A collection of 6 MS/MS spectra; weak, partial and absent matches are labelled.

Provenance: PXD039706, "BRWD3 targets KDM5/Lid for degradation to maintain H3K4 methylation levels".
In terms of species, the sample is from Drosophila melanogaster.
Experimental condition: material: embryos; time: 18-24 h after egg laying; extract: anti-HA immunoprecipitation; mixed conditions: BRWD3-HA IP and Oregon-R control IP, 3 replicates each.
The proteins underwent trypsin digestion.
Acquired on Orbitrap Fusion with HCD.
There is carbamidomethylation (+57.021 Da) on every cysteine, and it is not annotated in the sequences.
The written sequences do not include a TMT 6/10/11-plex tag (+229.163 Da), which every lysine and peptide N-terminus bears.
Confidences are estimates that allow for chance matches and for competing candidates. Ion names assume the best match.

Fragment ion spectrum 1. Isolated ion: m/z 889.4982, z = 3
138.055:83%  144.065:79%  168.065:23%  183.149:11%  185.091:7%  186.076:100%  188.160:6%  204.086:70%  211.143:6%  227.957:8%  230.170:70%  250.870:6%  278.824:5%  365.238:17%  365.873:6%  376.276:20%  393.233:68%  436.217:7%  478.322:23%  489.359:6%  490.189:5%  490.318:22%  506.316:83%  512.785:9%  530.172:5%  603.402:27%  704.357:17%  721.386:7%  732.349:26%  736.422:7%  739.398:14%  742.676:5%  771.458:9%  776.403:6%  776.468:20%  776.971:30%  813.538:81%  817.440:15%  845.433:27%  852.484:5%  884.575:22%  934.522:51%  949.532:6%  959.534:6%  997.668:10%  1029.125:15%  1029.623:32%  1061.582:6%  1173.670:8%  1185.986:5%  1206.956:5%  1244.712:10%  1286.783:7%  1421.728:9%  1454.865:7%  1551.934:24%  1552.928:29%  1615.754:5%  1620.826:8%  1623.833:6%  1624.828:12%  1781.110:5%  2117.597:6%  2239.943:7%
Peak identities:
oxonium HexNAc-H2O	186.076
oxonium HexNAc fragment	138.055
b2	506.316
y5	813.538
oxonium HexNAc fragment	144.065
oxonium HexNAc	204.086
whole tag	230.170
b1	393.233
Y0^2+ isotope	1029.623
y13^2+ isotope	776.971
y13 isotope	1552.928
y3	603.402
y13	1551.934
a2	478.322
oxonium HexNAc-2H2O	168.065
y6	884.575
y2	490.318
y13^2+	776.468
y1	376.276
a1	365.238
Y0^2+	1029.125
internal LP-CO	183.149
b10	1244.712
y7	997.668
b5	771.458
b9	1173.670
y10	1286.783
internal LP	211.143
b7	959.534
Rank 1: YLPPASTTLAPIINK with O-linked sugar of composition HexNAc3 (+609.238 Da) (unlocalised) - strong

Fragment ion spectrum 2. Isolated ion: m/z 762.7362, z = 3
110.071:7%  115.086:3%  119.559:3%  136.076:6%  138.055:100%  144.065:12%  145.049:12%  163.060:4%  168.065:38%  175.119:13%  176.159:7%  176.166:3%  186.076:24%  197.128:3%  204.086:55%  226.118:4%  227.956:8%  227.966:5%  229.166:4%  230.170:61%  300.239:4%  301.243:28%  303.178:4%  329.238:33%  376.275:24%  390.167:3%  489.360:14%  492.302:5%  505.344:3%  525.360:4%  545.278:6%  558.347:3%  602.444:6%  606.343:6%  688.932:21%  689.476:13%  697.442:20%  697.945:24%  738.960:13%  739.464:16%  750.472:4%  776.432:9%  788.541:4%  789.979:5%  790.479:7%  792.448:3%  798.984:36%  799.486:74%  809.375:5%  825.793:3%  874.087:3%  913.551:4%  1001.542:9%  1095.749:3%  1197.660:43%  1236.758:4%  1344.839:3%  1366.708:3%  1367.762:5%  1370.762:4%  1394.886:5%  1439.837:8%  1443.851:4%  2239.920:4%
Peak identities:
oxonium HexNAc fragment	138.055
whole tag	230.170
oxonium HexNAc	204.086
oxonium HexNAc-2H2O	168.065
Y1^2+	798.984
b1	329.238
a1	301.243
Y0^2+ isotope	697.945
oxonium HexNAc-H2O	186.076
y1	376.275
Y0^2+	697.442
y2	489.360
y4	689.476
oxonium HexNAc fragment	144.065
y3	602.444
Y immonium	136.076
b3	606.343
b2	492.302
y5	788.541
b5	792.448
Rank 1: VYN[Glycan:HexNAc2Hex3]VSLLK - strong

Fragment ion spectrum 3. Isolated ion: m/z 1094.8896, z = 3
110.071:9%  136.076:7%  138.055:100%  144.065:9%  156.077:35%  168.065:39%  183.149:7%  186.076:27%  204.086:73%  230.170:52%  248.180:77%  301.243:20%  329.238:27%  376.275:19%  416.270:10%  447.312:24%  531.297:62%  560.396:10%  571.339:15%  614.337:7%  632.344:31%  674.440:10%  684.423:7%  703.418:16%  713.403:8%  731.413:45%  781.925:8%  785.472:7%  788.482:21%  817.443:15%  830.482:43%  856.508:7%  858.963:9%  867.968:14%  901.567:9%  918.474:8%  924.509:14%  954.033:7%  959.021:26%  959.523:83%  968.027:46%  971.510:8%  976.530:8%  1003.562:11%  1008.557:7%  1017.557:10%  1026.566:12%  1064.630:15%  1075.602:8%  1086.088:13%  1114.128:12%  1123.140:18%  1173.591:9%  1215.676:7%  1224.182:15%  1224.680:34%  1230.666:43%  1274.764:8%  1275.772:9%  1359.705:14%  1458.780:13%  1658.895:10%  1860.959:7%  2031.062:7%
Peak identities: no assignments
Rank 1: unknown

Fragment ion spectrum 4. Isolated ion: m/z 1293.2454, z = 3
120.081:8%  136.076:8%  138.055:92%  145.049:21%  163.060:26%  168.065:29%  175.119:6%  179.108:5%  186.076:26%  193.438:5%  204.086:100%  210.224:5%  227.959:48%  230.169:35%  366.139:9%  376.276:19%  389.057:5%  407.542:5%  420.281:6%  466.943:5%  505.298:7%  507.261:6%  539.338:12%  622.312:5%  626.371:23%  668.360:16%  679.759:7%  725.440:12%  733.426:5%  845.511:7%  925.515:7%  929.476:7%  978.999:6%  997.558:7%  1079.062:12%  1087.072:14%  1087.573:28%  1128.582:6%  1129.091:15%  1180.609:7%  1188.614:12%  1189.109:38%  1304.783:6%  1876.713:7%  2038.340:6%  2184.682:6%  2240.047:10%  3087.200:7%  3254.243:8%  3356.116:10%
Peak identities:
oxonium HexNAc	204.086
oxonium HexNAc fragment	138.055
Y1^2+ isotope	1189.109
whole tag	230.169
oxonium HexNAc-2H2O	168.065
Y0^2+ isotope	1087.573
oxonium HexNAc-H2O	186.076
y3	626.371
y1	376.276
b4	668.360
Y0^2+	1087.072
y4	725.440
y2	539.338
Y1^2+	1188.614
oxonium HexHexNAc	366.139
F immonium	120.081
Y immonium	136.076
b3	505.298
y6	925.515
b6	929.476
a2	420.281
Rank 1: AFGYFN[Glycan:HexNAc2Hex8]FTAAEVSYK isolated at M+2 - strong

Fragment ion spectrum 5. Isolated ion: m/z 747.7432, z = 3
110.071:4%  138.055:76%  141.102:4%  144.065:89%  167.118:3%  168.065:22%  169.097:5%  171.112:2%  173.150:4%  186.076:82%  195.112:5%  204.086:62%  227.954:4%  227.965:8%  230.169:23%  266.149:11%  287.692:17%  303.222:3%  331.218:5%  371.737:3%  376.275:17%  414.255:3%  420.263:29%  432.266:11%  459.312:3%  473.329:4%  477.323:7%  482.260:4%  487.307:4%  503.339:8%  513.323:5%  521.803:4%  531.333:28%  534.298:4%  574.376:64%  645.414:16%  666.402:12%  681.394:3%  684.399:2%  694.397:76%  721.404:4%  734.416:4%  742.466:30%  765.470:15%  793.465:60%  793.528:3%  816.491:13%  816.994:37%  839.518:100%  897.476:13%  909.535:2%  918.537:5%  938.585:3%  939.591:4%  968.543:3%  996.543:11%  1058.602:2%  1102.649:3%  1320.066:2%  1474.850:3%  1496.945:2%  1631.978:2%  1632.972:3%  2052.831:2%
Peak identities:
y6	839.518
oxonium HexNAc fragment	144.065
oxonium HexNAc-H2O	186.076
b4	694.397
oxonium HexNAc fragment	138.055
y3	574.376
oxonium HexNAc	204.086
b5	793.465
y5	742.466
y6^2+	420.263
b3	531.333
whole tag	230.169
oxonium HexNAc-2H2O	168.065
y1	376.275
y3^2+	287.692
y4	645.414
a5	765.470
Y0^2+	816.491
a4	666.402
b2	432.266
internal PPA	266.149
a3	503.339
y2	477.323
b1	331.218
internal PA	169.097
internal PP	195.112
b3-H2O	513.323
internal PA-CO	141.102
y5^2+	371.737
Y0 isotope	1632.972
b2-H2O	414.255
a1	303.222
y7	938.585
y2-H2O	459.312
internal PP-CO	167.118
b8	1058.602
Y0	1631.978
Rank 1: TTVYVPPAPTK, carrying O-linked sugar of composition HexNAc3 (+609.238 Da) at an undetermined site - strong

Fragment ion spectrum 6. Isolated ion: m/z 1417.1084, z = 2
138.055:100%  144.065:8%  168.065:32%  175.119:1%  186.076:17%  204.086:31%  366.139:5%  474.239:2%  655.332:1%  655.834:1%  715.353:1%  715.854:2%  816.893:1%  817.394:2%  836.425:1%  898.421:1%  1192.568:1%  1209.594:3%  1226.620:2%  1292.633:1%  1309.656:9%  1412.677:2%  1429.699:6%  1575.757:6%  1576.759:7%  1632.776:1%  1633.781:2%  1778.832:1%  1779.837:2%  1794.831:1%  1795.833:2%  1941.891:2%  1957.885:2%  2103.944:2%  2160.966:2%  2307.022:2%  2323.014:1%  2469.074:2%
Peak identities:
oxonium HexNAc fragment	138.055
oxonium HexNAc-2H2O	168.065
oxonium HexNAc	204.086
oxonium HexNAc-H2O	186.076
oxonium HexNAc fragment	144.065
Y1+Fuc isotope	1576.759
Y1	1429.699
Y1+Fuc	1575.757
oxonium HexHexNAc	366.139
Y2+Fuc isotope	1779.837
Y3 isotope	1795.833
Y2^2+ isotope	817.394
b2	474.239
Y0	1226.620
Y1^2+ isotope	715.854
Y2 isotope	1633.781
Y1^2+	715.353
y1	175.119
Y2^2+	816.893
Y3	1794.831
Y2+Fuc	1778.832
Y2	1632.776
Rank 1: EDYN[Glycan:HexNAc4Hex4Fuc1]STLR - strong